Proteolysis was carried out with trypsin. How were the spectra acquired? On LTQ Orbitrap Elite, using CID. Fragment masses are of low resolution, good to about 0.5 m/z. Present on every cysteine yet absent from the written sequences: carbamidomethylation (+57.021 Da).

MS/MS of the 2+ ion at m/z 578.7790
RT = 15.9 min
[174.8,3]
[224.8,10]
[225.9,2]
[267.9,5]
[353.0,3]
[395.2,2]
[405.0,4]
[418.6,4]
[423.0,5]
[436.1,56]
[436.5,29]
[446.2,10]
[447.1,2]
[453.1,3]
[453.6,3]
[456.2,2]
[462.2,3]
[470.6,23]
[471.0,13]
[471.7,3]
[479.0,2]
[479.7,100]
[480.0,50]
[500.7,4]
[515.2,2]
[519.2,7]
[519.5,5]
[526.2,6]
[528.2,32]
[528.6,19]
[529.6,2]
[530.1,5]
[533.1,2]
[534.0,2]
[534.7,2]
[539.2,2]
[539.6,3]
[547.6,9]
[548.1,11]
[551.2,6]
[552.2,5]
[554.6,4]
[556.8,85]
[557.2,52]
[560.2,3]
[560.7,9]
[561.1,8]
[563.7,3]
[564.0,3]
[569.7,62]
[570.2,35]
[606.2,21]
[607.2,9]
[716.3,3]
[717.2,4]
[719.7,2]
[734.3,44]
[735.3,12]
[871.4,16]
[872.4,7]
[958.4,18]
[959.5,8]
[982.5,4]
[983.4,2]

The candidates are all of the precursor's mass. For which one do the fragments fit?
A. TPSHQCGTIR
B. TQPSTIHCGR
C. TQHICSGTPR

Candidate A.

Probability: 0.99
Fragment assignments: 446.2 [y4], 606.2 [y5], 734.3 [y6], 871.4 [y7], 436.1 [y7^2], 958.4 [y8], 479.7 [y8^2], 528.2 [y9^2], 551.2 [b5], 982.5 [b9], 716.3 [y6-18], 717.2 [y6-17], 395.2 [a4], 569.7 [p-18^2], 447.1 [y4 iso1], 607.2 [y5 iso1], 735.3 [y6 iso1], 872.4 [y7 iso1], 959.5 [y8 iso1], 983.4 [b9 iso1]